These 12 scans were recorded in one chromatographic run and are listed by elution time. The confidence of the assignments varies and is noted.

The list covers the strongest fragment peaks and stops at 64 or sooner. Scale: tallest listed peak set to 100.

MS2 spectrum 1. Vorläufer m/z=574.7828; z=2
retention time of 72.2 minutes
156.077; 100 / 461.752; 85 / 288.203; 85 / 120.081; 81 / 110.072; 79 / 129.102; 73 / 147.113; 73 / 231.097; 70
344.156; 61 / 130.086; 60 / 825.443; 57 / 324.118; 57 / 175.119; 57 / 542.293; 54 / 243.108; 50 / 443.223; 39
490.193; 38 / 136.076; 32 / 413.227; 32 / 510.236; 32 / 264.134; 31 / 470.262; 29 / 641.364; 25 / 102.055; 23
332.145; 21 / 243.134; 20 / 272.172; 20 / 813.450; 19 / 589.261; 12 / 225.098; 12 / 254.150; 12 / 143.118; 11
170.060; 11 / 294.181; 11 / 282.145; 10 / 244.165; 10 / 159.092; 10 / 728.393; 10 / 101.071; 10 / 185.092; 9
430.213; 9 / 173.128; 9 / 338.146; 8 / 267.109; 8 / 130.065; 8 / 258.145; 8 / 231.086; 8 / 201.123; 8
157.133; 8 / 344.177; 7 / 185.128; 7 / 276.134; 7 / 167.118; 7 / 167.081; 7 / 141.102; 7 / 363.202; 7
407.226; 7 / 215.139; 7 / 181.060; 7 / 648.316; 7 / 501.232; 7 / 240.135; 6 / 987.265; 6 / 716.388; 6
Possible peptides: {"[Gln->pyro-Glu]-QDPPSVVVTSH": "99%"}
Identified fragments: 156.077 [y1]; 461.752 [y9^2]; 110.072 [immonium H]; 344.156 [y3]; 825.443 [y8]; 324.118 [b3]; 542.293 [y5]; 243.108 [y2]; 443.223 [y4]; 490.193 [b5-H2O]; 413.227 [y8^2]; 264.134 [PPS-H2O internal]; 641.364 [y6]; 589.261 [b6-H2O]; 225.098 [y2-H2O]; 282.145 [PPS internal]; 728.393 [y7]; 101.071 [immonium Q]; 185.092 [PS internal]; 173.128 [VT-CO internal]; 201.123 [VT internal]; 167.081 [PS-H2O internal]

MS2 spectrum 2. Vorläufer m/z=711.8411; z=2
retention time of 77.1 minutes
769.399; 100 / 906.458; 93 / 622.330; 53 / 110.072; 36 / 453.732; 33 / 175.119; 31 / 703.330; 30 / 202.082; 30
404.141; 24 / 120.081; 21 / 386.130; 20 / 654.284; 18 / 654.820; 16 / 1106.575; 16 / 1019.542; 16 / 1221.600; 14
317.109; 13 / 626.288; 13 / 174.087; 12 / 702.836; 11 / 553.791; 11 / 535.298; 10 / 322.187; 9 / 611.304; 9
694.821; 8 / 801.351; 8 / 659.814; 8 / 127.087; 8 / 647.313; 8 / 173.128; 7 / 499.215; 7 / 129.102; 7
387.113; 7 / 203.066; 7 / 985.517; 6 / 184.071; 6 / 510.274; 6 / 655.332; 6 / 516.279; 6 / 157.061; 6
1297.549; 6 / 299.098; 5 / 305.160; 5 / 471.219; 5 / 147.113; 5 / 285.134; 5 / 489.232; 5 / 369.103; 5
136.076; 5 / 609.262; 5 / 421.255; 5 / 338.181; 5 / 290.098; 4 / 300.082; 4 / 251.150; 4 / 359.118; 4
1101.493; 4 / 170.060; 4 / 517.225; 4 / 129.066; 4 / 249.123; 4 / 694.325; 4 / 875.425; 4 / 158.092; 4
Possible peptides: {"NSDSLHFSNVFR": "99%"}
Identified fragments: 769.399 [y6]; 906.458 [y7]; 622.330 [y5]; 110.072 [immonium H]; 453.732 [y7^2]; 175.119 [y1]; 703.330 [p-NH3^2]; 202.082 [b2]; 404.141 [b4]; 120.081 [immonium F]; 386.130 [b4-H2O]; 654.284 [b6]; 654.820 [y11^2]; 1106.575 [y9]; 1019.542 [y8]; 1221.600 [y10]; 317.109 [b3]; 626.288 [a6]; 174.087 [a2]; 702.836 [p-H2O^2]; 553.791 [y9^2]; 535.298 [y4]; 322.187 [y2]; 611.304 [y10^2]; 801.351 [b7]; 499.215 [b5-H2O]; 387.113 [b4-NH3]; 203.066 [SD internal]; 184.071 [b2-H2O]; 510.274 [y8^2]; 299.098 [b3-H2O]; 305.160 [y2-NH3]; 285.134 [HF internal]; 489.232 [a5]; 421.255 [y3]; 338.181 [SLH internal]; 290.098 [SDS internal]; 300.082 [b3-NH3]; 251.150 [LH internal]; 1101.493 [b10]; 517.225 [b5]; 158.092 [y1-NH3]

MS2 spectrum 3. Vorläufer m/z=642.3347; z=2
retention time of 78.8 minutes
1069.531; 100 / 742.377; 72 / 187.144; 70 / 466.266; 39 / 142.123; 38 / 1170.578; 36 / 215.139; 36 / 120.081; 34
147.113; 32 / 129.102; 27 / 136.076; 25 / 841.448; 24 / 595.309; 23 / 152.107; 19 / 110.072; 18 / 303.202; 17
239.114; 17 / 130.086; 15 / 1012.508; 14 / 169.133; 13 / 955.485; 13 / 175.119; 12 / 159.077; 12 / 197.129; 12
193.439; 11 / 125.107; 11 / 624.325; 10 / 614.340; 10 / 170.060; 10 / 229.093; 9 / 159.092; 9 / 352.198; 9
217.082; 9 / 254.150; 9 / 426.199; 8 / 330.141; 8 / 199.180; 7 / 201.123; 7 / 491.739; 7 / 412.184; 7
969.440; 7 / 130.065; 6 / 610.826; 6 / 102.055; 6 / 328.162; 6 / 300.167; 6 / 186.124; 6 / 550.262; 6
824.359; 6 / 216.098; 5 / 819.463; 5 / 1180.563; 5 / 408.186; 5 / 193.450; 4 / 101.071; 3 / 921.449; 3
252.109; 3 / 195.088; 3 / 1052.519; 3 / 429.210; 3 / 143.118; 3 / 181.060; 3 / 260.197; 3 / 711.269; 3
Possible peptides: {"LTGGNVFEYGVK": "99%"}
Identified fragments: 1069.531 [y10]; 742.377 [y6]; 187.144 [a2]; 466.266 [y4]; 1170.578 [y11]; 215.139 [b2]; 120.081 [immonium F]; 147.113 [y1]; 129.102 [y1-H2O]; 136.076 [immonium Y]; 841.448 [y7]; 595.309 [y5]; 303.202 [y3]; 130.086 [y1-NH3]; 1012.508 [y9]; 955.485 [y8]; 159.077 [TG internal]; 197.129 [b2-H2O]; 229.093 [GGN internal]; 254.150 [b3-H2O]; 426.199 [b5-NH3]; 330.141 [TGGN internal]; 102.055 [immonium E]; 328.162 [GGNV internal]; 216.098 [TGG internal]

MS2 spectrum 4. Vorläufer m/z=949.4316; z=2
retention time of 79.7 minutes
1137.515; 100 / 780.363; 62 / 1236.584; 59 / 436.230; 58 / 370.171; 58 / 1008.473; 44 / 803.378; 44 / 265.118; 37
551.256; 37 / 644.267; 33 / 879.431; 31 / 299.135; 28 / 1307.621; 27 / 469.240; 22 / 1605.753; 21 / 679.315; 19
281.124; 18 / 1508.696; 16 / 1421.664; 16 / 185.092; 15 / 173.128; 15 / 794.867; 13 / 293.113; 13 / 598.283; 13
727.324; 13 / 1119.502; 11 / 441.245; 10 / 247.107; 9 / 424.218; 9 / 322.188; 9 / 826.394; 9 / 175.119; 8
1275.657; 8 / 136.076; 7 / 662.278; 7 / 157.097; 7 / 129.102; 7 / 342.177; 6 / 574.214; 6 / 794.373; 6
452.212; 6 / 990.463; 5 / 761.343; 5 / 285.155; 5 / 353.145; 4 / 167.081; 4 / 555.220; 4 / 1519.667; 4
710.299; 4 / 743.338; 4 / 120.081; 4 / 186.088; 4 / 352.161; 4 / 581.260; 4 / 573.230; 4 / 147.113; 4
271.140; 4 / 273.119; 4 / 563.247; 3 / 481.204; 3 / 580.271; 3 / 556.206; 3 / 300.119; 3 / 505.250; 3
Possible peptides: {"EYPSNAVEEVTQN[Deamidated]NFR": "98%"}
Identified fragments: 1137.515 [y9]; 780.363 [y6]; 1236.584 [y10]; 436.230 [y3]; 370.171 [PSNA internal]; 1008.473 [y8]; 803.378 [y14^2]; 265.118 [a2]; 551.256 [y4]; 644.267 [b6-H2O]; 879.431 [y7]; 299.135 [PSN internal]; 1307.621 [y11]; 469.240 [PSNAV internal]; 1605.753 [y14]; 679.315 [y5]; 281.124 [PSN-H2O internal]; 1508.696 [y13]; 1421.664 [y12]; 185.092 [PS internal]; 794.867 [y14-NH3^2]; 293.113 [b2]; 598.283 [PSNAVE internal]; 1119.502 [y9-H2O]; 322.188 [y2]; 175.119 [y1]; 136.076 [immonium Y]; 662.278 [b6]; 157.097 [PS-CO internal]; 574.214 [b5-NH3]; 794.373 [y14-H2O^2]; 990.463 [y8-H2O]; 761.343 [b7]; 285.155 [NAV internal]; 167.081 [PS-H2O internal]; 743.338 [b7-H2O]; 120.081 [immonium F]; 186.088 [NA internal]; 573.230 [b5-H2O]; 273.119 [SNA internal]

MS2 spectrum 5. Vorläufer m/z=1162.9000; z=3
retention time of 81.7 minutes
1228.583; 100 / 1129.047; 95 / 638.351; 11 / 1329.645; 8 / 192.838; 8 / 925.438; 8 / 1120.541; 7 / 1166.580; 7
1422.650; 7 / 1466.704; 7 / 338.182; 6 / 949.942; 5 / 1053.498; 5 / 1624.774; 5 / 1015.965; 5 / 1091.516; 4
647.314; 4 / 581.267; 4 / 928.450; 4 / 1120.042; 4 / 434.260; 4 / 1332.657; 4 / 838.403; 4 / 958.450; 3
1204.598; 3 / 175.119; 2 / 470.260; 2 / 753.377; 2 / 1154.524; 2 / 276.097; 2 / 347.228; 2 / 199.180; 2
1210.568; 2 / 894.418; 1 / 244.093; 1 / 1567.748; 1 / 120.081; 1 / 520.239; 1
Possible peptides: {"[Acetyl]-LYDYSAYRRLIDQYGTHYLQSGSLGGEYR": "99%"}
Identified fragments: 1129.047 [y20^2]; 1329.645 [y12]; 925.438 [y9]; 1120.541 [y20-NH3^2]; 1166.580 [y11]; 1466.704 [y13]; 338.182 [y2]; 949.942 [y17-NH3^2]; 1053.498 [y10]; 1624.774 [y15]; 1015.965 [y18^2]; 581.267 [y5]; 1120.042 [y20-H2O^2]; 838.403 [y8]; 958.450 [y17^2]; 175.119 [y1]; 470.260 [LIDQ internal]; 894.418 [y16^2]; 244.093 [DQ internal]; 1567.748 [y14]; 520.239 [IDQY internal]

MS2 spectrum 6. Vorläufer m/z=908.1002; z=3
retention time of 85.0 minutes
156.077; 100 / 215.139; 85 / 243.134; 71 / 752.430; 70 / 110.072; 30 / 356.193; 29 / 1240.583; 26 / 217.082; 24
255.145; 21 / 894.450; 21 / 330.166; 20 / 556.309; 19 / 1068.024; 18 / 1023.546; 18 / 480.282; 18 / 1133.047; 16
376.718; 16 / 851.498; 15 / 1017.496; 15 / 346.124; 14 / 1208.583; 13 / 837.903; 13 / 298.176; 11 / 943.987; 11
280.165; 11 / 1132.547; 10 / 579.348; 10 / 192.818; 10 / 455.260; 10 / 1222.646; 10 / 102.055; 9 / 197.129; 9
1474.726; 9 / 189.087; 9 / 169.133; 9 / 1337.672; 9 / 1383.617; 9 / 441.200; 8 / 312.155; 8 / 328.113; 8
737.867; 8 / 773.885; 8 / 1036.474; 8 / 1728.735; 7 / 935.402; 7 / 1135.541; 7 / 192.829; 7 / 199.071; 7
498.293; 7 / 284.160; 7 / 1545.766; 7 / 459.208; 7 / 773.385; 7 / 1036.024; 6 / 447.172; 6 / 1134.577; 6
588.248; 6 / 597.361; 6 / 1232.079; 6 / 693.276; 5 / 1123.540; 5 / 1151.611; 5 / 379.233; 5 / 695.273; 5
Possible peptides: {"LESEETM[Oxidation]VLEAHDAQGDVPVTVTVH": "99%"}
Identified fragments: 156.077 [y1]; 215.139 [a2]; 243.134 [b2]; 752.430 [y7]; 110.072 [immonium H]; 356.193 [y3]; 1240.583 [y23^2]; 217.082 [ES internal]; 255.145 [y2]; 894.450 [y17^2]; 330.166 [b3]; 556.309 [y5]; 1068.024 [y20^2]; 1023.546 [y10]; 1133.047 [y21^2 iso1]; 376.718 [y7^2]; 851.498 [y8]; 1017.496 [y19^2]; 346.124 [ESE internal]; 1208.583 [y23-CH4SO^2]; 837.903 [y16^2]; 298.176 [PVT internal]; 943.987 [y18^2]; 280.165 [PVT-H2O internal]; 1132.547 [y21^2]; 455.260 [y4]; 1222.646 [y12]; 102.055 [immonium E]; 197.129 [VP internal]; 1474.726 [y14]; 189.087 [ES-CO internal]; 169.133 [VP-CO internal]; 1337.672 [y13]; 441.200 [b4-H2O]; 312.155 [b3-H2O]; 328.113 [ESE-H2O internal]; 737.867 [y14^2]; 773.885 [y15^2 iso1]; 935.402 [b8]; 199.071 [ES-H2O internal]; 498.293 [PVTVT internal]; 1545.766 [y15]; 459.208 [b4]; 773.385 [y15^2]; 1036.024 [y20-CH4SO^2]; 447.172 [SEET internal]; 1134.577 [y11-NH3]; 588.248 [b5]; 597.361 [PVTVTV internal]; 1232.079 [y23-NH3^2]; 1123.540 [y21-H2O^2]; 1151.611 [y11]

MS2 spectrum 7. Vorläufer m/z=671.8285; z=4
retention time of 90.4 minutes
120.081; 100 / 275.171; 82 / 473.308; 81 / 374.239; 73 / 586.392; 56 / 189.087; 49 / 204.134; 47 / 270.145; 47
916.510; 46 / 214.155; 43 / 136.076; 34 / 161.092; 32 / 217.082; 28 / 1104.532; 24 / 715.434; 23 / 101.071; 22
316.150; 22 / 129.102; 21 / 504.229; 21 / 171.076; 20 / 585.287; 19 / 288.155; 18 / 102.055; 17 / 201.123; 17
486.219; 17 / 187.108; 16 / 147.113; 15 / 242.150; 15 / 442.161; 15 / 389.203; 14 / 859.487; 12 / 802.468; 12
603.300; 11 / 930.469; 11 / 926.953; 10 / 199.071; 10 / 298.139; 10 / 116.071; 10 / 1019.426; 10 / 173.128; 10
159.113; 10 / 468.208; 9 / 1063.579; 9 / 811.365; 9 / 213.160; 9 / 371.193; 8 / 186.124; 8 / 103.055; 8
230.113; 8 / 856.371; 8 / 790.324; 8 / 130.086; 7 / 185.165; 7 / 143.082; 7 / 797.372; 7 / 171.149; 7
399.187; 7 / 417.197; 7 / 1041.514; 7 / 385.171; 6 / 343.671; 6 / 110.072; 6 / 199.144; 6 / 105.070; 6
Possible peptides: {"TSVTDVTQNNFHNYFGGSEIVVAGK": "99%"}
Identified fragments: 120.081 [immonium F]; 275.171 [y3]; 473.308 [y5]; 374.239 [y4]; 586.392 [y6]; 189.087 [b2]; 204.134 [y2]; 270.145 [b3-H2O]; 916.510 [y10]; 136.076 [immonium Y]; 161.092 [a2]; 217.082 [TD internal]; 715.434 [y7]; 101.071 [immonium Q]; 316.150 [VTD internal]; 129.102 [y1-H2O]; 504.229 [b5]; 171.076 [b2-H2O]; 585.287 [b6-H2O]; 288.155 [b3]; 102.055 [immonium E]; 201.123 [VT internal]; 486.219 [b5-H2O]; 187.108 [y2-NH3]; 147.113 [y1]; 389.203 [b4]; 859.487 [y9]; 802.468 [y8]; 603.300 [b6]; 926.953 [y17^2]; 199.071 [TD-H2O internal]; 298.139 [VTD-H2O internal]; 173.128 [VT-CO internal]; 1063.579 [y11]; 811.365 [b14^2]; 213.160 [IV internal]; 371.193 [b4-H2O]; 186.124 [y2-H2O]; 230.113 [TQ internal]; 130.086 [y1-NH3]; 185.165 [IV-CO internal]; 171.149 [VV-CO internal]; 417.197 [TDVT internal]; 1041.514 [y19^2]; 110.072 [immonium H]; 199.144 [VV internal]

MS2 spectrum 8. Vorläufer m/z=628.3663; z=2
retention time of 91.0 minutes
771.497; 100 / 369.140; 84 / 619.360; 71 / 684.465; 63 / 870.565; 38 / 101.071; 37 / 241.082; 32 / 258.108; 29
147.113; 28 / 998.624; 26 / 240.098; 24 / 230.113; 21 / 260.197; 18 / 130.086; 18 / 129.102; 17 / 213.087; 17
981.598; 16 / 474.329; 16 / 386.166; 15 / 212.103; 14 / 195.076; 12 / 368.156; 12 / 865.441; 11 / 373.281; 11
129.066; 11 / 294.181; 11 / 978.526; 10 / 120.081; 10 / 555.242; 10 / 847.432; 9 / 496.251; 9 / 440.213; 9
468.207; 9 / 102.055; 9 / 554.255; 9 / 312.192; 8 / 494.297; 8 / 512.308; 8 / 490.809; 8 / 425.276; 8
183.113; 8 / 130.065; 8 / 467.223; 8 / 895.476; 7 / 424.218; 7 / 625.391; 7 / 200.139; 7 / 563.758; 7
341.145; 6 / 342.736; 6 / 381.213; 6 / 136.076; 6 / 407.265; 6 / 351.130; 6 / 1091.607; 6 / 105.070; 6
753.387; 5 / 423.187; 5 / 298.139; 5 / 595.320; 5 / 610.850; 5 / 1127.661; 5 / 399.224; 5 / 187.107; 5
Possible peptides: {"QEQVSPLTLLK": "99%"}
Identified fragments: 771.497 [y7]; 369.140 [b3-NH3]; 619.360 [p-H2O^2]; 684.465 [y6]; 870.565 [y8]; 101.071 [a1]; 241.082 [b2-NH3]; 258.108 [b2]; 147.113 [y1]; 998.624 [y9]; 240.098 [b2-H2O]; 230.113 [a2]; 260.197 [y2]; 130.086 [y1-NH3]; 129.102 [y1-H2O]; 981.598 [y9-NH3]; 474.329 [y4]; 386.166 [b3]; 368.156 [b3-H2O]; 865.441 [b8-H2O]; 373.281 [y3]; 294.181 [PLT-H2O internal]; 978.526 [b9-H2O]; 555.242 [b5-NH3]; 468.207 [b4-NH3]; 102.055 [immonium E]; 554.255 [b5-H2O]; 312.192 [PLT internal]; 490.809 [y9-H2O^2]; 425.276 [PLTL internal]; 467.223 [b4-H2O]; 342.736 [y6^2]; 1091.607 [b10-H2O]; 1127.661 [y10]; 399.224 [SPLT internal]; 187.107 [VS internal]

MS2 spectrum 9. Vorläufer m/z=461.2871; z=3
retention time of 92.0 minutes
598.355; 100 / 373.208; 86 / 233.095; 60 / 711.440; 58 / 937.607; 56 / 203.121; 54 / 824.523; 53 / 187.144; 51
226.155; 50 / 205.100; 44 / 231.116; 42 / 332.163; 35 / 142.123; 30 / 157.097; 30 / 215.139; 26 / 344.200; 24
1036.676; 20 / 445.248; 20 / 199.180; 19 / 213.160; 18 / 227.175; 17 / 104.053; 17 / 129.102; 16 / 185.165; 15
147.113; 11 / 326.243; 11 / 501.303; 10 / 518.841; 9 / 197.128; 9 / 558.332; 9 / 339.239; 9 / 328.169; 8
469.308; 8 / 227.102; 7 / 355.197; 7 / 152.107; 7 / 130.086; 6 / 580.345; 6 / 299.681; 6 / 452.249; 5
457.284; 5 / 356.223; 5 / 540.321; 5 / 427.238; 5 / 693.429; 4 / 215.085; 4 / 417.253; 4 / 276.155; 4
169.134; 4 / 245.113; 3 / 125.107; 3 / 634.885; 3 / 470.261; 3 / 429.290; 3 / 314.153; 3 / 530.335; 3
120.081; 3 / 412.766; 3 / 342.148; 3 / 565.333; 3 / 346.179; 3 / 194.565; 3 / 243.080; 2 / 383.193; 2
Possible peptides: {"ITMVLILPKPEK": "99%"}
Identified fragments: 598.355 [y5]; 373.208 [y3]; 233.095 [TM internal]; 711.440 [y6]; 937.607 [y8]; 203.121 [MV-CO internal]; 824.523 [y7]; 187.144 [a2]; 226.155 [PK internal]; 205.100 [TM-CO internal]; 231.116 [MV internal]; 332.163 [TMV internal]; 215.139 [b2]; 344.200 [MVL internal]; 1036.676 [y9]; 445.248 [b4]; 199.180 [LI-CO internal]; 213.160 [VL internal]; 227.175 [LI internal]; 104.053 [immonium M]; 129.102 [y1-H2O]; 185.165 [VL-CO internal]; 147.113 [y1]; 326.243 [VLI internal]; 501.303 [y4]; 518.841 [y9^2]; 197.128 [b2-H2O]; 558.332 [b5]; 339.239 [LPK internal]; 328.169 [b3-H2O]; 469.308 [y8^2]; 227.102 [PE internal]; 355.197 [y3-H2O]; 130.086 [y1-NH3]; 580.345 [y5-H2O]; 299.681 [y5^2]; 452.249 [PKPE internal]; 457.284 [MVLI internal]; 356.223 [y6^2]; 540.321 [b5-H2O]; 427.238 [b4-H2O]; 693.429 [y6-H2O]; 215.085 [TM-H2O internal]; 417.253 [a4]; 276.155 [y2]; 634.885 [y11^2]; 314.153 [TMV-H2O internal]; 530.335 [a5]; 412.766 [y7^2]; 346.179 [b3]

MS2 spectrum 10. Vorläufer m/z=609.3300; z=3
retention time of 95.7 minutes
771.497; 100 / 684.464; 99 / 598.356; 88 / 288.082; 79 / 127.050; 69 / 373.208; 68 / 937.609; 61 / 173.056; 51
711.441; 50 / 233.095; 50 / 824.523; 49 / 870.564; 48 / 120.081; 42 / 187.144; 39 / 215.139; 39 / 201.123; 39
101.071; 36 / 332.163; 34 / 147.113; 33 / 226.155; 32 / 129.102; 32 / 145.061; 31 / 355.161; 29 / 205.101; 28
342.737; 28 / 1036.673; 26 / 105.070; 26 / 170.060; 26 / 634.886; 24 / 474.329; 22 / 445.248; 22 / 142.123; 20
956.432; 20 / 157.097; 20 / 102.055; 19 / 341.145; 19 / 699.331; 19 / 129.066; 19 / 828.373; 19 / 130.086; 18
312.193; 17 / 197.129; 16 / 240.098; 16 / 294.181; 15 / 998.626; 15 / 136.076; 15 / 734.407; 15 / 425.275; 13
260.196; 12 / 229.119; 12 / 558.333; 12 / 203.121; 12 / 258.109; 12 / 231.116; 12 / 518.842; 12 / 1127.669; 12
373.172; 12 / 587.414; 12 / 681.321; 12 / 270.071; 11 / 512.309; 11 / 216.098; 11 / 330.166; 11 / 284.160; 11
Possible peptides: {"LTSGPN[Deamidated]QEQVSPLTLLK": "60%", "LTSGPNQ[Deamidated]EQVSPLTLLK": "30%"}
Same sequence; the site is what is uncertain.
Identified fragments for the leading candidate: 771.497 [y7]; 684.464 [y6]; 870.564 [y8]; 187.144 [y3^2]; 215.139 [b2]; 101.071 [immonium Q]; 147.113 [y1]; 129.102 [y1-H2O]; 342.737 [y6^2]; 474.329 [y4]; 956.432 [b9]; 102.055 [immonium E]; 341.145 [PN[Deamidated]Q internal]; 699.331 [b7]; 828.373 [b8]; 130.086 [y1-NH3]; 312.193 [PLT internal]; 197.129 [b2-H2O]; 294.181 [PLT-H2O internal]; 998.626 [y9]; 734.407 [y13^2]; 425.275 [PLTL internal]; 260.196 [y2]; 1127.669 [y10]; 587.414 [y5]; 681.321 [b7-H2O]; 284.160 [b3-H2O]

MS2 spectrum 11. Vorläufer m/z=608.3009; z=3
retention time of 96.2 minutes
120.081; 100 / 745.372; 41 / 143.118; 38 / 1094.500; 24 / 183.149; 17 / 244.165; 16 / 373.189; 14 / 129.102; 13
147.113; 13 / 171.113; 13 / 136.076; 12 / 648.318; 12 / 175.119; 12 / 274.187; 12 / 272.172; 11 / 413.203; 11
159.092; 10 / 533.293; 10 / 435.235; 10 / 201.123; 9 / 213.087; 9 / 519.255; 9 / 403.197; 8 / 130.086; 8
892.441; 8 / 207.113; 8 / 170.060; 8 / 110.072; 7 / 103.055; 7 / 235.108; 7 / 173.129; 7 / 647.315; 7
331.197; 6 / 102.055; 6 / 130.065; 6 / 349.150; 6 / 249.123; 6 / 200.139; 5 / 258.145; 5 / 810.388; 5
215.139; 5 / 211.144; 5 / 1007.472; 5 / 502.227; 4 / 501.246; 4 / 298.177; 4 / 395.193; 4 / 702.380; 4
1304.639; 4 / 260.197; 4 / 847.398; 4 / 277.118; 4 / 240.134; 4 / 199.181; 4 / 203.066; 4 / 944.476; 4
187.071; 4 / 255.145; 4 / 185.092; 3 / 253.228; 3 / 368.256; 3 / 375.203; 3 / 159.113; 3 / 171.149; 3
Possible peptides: {"GLSFNPISDFPDTTSPK": "99%"}
Identified fragments: 120.081 [immonium F]; 745.372 [y7]; 143.118 [a2]; 1094.500 [y10]; 183.149 [PI-CO internal]; 244.165 [y2]; 373.189 [y7^2]; 129.102 [y1-H2O]; 147.113 [y1]; 171.113 [b2]; 648.318 [y6]; 413.203 [PISD internal]; 533.293 [y5]; 201.123 [LS internal]; 213.087 [PD internal]; 519.255 [b5]; 130.086 [y1-NH3]; 892.441 [y8]; 207.113 [SF-CO internal]; 235.108 [SF internal]; 173.129 [LS-CO internal]; 331.197 [y3]; 349.150 [SFN internal]; 258.145 [b3]; 211.144 [PI internal]; 1007.472 [y9]; 502.227 [b5-NH3]; 501.246 [b5-H2O]; 298.177 [PIS internal]; 1304.639 [y12]; 240.134 [b3-H2O]; 203.066 [SD internal]; 185.092 [SP internal]

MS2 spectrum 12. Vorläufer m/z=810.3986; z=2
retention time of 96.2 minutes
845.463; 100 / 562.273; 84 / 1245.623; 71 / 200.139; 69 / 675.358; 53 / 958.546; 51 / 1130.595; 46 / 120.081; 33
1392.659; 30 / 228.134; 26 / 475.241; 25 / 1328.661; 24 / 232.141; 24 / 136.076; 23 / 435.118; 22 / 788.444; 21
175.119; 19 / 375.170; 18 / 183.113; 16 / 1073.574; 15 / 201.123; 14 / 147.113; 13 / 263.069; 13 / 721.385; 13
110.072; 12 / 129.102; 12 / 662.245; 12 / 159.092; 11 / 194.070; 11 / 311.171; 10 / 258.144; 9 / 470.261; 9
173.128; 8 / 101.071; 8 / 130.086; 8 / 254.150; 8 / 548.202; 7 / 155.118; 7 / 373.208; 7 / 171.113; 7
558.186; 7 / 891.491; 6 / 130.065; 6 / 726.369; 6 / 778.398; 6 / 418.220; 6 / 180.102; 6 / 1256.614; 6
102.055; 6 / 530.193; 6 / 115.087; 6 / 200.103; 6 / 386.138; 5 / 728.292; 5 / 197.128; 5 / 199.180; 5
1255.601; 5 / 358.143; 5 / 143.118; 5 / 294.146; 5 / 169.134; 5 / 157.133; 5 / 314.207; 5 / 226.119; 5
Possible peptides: {"NLM[Oxidation]DGDLGLISGWGR": "99%"}
Identified fragments: 845.463 [y8]; 562.273 [y5]; 1245.623 [y12]; 200.139 [a2]; 675.358 [y6]; 958.546 [y9]; 1130.595 [y11]; 1392.659 [y13]; 228.134 [b2]; 475.241 [y4]; 1328.661 [y13-CH4SO]; 232.141 [y2]; 435.118 [M[Oxidation]DGD internal]; 788.444 [y7]; 175.119 [y1]; 375.170 [b3]; 183.113 [IS-H2O internal]; 1073.574 [y10]; 201.123 [IS internal]; 263.069 [M[Oxidation]D internal]; 662.245 [b6]; 159.092 [immonium W]; 311.171 [b3-CH4SO]; 258.144 [ISG internal]; 173.128 [IS-CO internal]; 171.113 [LG internal]; 778.398 [p-CH4SO^2]; 418.220 [y3]; 530.193 [b5-NH3]; 358.143 [b3-NH3]; 143.118 [LG-CO internal]; 314.207 [LIS internal]

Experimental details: The sample derives from Homo sapiens. Recorded for this sample: extract: depleted plasma, basic reversed-phase peptide fraction; fraction: 3. Fragmentation = HCD.